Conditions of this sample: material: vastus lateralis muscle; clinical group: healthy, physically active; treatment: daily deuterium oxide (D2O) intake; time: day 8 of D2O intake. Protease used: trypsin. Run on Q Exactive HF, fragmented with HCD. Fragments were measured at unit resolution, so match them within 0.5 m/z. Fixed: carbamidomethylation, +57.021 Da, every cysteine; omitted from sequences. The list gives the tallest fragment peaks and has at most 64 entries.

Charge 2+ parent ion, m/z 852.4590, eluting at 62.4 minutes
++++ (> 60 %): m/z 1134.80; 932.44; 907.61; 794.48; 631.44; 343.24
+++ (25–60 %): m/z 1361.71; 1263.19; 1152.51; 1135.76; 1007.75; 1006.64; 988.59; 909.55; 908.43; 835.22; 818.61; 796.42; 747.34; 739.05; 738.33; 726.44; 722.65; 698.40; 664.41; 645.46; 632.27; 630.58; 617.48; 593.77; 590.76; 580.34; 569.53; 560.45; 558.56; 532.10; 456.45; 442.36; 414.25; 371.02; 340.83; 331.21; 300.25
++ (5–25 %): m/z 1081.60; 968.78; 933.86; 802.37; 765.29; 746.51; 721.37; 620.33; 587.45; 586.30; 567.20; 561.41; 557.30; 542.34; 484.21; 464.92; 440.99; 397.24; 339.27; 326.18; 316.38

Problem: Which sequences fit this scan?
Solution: [Carbamyl]-GQNVQQVIYATGALAK
How sure: 85%
Other candidates: none in contention

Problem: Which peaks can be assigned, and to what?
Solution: b3 at 343.24, y11 at 1134.80, y9 at 907.61, y8 at 794.48, y7 at 631.44, a4 at 414.25, y6 at 560.45, y10 at 1006.64, b4 at 442.36, y11 M+1 at 1135.76, y13 at 1361.71, b6 at 698.40, y9 M+1 at 908.43, y7 M+1 at 632.27, y3 at 331.21, a5 at 542.34, y6 M+1 at 561.41, b3-NH3 at 326.18

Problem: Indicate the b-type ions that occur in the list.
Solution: b3, b4 and b6.